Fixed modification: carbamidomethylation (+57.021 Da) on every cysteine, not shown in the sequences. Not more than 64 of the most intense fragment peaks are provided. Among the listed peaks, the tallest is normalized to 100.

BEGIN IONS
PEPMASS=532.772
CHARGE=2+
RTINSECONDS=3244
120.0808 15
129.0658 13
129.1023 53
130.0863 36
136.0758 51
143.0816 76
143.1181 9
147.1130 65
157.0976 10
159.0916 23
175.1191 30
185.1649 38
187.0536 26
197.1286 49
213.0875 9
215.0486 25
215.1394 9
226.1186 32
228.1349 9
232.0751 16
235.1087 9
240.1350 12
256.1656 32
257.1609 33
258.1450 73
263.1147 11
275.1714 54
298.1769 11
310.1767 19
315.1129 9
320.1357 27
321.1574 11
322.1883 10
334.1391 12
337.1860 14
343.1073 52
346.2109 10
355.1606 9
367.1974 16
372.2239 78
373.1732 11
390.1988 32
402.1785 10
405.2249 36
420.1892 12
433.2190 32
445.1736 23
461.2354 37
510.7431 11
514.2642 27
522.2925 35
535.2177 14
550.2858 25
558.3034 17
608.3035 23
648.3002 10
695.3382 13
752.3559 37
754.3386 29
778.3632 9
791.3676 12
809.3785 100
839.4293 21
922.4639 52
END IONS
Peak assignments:
* 120.0808 = immonium F
* 129.1023 = y1-H2O
* 130.0863 = y1-NH3
* 143.0816 = b1
* 147.1130 = y1
* 228.1349 = internal-LGG
* 256.1656 = b2
* 257.1609 = y2-H2O
* 258.1450 = y2-NH3
* 275.1714 = y2
* 334.1391 = internal-FAD
* 373.1732 = y3-NH3
* 390.1988 = y3
* 461.2354 = y4
* 608.3035 = y5
* 695.3382 = y6
* 752.3559 = y7
* 791.3676 = y8-H2O
* 809.3785 = y8
* 922.4639 = y9
Best candidate: [Carbamyl]-VLGGSFADQK, 99%
Calculated mass: 1063.5298 Da
Share of listed intensity explained: 45%
Bond coverage: 9 of 9

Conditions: The sample comes from Homo sapiens. Recorded for this sample: clinical group: histologically normal; time: adult; material: CD4+ T cells; extract: basic reversed-phase peptide fractionation; method: basic reversed-phase fractionation, LTQ Orbitrap Elite; fraction: 07. Protein digestion was performed with trypsin. Precursors were fragmented using HCD.